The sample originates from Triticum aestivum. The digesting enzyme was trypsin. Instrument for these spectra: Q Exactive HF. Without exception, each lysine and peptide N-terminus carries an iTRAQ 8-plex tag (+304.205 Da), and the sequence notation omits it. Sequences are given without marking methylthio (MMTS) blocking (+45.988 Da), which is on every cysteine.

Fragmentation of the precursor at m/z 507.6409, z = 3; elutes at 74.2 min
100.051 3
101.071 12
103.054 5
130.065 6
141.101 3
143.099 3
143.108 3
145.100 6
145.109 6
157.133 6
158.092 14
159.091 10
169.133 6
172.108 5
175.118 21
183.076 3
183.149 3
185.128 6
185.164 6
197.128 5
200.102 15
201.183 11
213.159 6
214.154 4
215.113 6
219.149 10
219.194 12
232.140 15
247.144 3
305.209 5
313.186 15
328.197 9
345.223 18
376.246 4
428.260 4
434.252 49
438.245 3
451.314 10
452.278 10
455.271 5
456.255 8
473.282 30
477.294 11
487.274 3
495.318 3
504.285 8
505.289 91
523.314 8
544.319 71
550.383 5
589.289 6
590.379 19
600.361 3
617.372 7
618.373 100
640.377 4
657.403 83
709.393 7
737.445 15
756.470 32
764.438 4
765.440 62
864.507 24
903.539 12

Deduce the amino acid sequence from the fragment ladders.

The precursor, m/z 507.6409 with charge state 3+, has neutral mass 1519.901 Da.

The y-ion series, read from the C-terminus, with a start of 19.018 (water plus a proton):
y1 175.118: +156.100 = R
y2 232.140: +57.022 = G
y3 345.223: +113.083 = L/I
y4 473.282: +128.059 = Q
y5 544.319: +71.037 = A
y6 657.403: +113.084 = L/I
y7 756.470: +99.067 = V
y8 903.539: +147.069 = F
Gap from the last y ion to MH+: 617.37 = an unresolved gap

b series, N-terminal residue first, counted from a proton (1.007):
b1 434.252: +433.245 = E with the terminal +304.21
b2 505.289: +71.037 = A
b3 618.373: +113.084 = L/I
b4 765.440: +147.067 = F
b5 864.507: +99.067 = V

Assigned peptide EALFVLAQLGR, theoretical mass 1519.903 Da. The mass differences alone cannot distinguish L from I.

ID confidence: very strong, 99%
Interpreted peaks: 101.07 immonium Q | 157.13 int. AL-CO | 158.09 y1-NH3 | 172.11 int. AQ-CO | 175.12 y1 | 185.13 int. AL | 185.16 int. VL-CO | 200.10 int. AQ | 213.16 int. VL | 215.11 y2-NH3 | 219.15 int. FV-CO | 232.14 y2 | 247.14 int. FV | 313.19 int. LAQ | 328.20 y3-NH3 | 345.22 y3 | 434.25 b1 | 455.27 y4-H2O | 456.26 y4-NH3 | 473.28 y4 | 477.29 a2 | 505.29 b2 | 544.32 y5 | 590.38 a3 | 600.36 b3-H2O | 618.37 b3 | 640.38 y6-NH3 | 657.40 y6 | 737.45 a4 | 756.47 y7 | 765.44 b4 | 864.51 b5 | 903.54 y8